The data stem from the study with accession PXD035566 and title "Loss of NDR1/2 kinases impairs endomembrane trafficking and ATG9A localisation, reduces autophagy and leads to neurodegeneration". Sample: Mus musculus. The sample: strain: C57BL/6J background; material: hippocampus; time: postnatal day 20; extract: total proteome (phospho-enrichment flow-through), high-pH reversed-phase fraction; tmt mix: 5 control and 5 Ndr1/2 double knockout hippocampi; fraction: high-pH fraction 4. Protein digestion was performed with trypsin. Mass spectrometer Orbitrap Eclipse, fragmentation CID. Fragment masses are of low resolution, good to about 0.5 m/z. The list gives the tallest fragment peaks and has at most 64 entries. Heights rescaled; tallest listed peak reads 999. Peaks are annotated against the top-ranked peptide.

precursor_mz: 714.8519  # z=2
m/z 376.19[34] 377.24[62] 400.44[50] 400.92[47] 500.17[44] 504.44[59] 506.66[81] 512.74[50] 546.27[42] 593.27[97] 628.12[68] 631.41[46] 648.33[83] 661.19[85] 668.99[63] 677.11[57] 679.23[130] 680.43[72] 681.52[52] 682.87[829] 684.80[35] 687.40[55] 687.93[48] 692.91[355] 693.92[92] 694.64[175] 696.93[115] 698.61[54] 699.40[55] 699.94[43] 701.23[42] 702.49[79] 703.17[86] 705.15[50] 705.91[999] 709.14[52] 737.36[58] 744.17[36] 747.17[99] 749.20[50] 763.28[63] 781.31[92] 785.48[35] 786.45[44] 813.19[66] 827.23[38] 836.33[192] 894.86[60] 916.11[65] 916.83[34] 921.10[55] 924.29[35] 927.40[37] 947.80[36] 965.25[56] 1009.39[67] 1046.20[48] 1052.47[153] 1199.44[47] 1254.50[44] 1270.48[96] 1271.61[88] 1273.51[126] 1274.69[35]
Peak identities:
| m/z | ion |
|---|---|
| 377.24 | b1 |
| 593.27 | b3 |
| 648.33 | y6 |
| 705.91 | precursor-H2O++ |
| 749.20 | y7 |
| 763.28 | b5-H2O |
| 781.31 | b5 |
| 836.33 | y8 |
| 965.25 | y9 |
| 1009.39 | b7 |
| 1052.47 | y10 |
| 1254.50 | b10 |
Suggested sequence: [+229.1629]-FSESTPMGTSR
Reliability: 99%
Modified residues: a TMT 6/10/11-plex tag on the N-terminus | Formula: C57[13C]4H98N15[15N]O21S | Calculated monoisotopic mass: 1427.6918 Da | Mass error: -1.8 ppm | From protein: Formin-like protein 1 (Fmnl1, Q9JL26) | Position in protein: 446-456 | Order not fixed by the main ion series: P6-M7, G8-S10